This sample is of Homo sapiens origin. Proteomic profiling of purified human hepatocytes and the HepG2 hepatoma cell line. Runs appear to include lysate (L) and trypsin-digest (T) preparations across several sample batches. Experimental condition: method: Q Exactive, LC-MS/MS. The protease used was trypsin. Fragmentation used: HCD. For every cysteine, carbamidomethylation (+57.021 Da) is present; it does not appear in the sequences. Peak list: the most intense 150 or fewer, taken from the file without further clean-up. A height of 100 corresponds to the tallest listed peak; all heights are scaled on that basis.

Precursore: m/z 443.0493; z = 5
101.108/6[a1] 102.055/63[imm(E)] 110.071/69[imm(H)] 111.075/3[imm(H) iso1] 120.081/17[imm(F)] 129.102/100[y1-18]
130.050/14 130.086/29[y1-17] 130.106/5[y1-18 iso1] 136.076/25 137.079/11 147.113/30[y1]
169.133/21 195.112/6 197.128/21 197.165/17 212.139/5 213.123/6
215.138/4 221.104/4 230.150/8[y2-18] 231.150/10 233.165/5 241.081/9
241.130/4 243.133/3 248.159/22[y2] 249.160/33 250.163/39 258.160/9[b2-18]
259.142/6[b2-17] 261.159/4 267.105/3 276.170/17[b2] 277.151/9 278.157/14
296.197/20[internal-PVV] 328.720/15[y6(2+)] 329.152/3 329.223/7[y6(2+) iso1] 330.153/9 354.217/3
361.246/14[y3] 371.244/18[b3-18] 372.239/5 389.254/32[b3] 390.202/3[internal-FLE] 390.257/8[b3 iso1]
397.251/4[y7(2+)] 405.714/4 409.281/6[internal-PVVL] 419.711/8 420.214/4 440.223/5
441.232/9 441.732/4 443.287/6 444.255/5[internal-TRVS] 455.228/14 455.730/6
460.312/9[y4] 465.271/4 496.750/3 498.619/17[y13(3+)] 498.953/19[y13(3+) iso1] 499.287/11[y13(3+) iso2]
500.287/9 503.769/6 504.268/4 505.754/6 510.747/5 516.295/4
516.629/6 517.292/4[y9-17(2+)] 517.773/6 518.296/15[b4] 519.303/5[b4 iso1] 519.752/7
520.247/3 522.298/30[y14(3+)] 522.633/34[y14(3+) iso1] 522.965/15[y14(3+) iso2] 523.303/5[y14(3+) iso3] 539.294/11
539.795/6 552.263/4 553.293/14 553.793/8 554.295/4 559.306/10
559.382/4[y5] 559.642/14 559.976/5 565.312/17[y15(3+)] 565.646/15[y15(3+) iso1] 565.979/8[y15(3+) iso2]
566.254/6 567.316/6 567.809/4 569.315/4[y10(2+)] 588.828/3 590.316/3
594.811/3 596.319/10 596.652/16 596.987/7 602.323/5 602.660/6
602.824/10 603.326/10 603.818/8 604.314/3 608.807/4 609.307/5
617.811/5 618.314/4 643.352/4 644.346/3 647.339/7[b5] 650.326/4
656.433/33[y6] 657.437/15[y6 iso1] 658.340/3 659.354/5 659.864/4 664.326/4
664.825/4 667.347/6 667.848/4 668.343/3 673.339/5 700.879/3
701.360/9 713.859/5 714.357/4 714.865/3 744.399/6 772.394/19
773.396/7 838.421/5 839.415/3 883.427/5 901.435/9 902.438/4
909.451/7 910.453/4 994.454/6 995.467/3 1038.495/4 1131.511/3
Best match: KFLEEATRVSQEHPVVLTK
Probability correct: 0.99
Competing matches: none in contention
Monoisotopic mass: 2210.2059 Da | Error: +1.9 ppm | Cleavages seen: 13 of 18 | Protein match: Carbamoyl-phosphate synthase [ammonia], mitochondrial (CPS1, P31327) | Protein positions: 1150-1168 | Species: Homo sapiens | Order taken from the database: K1-F2, T7-V9, S10-E12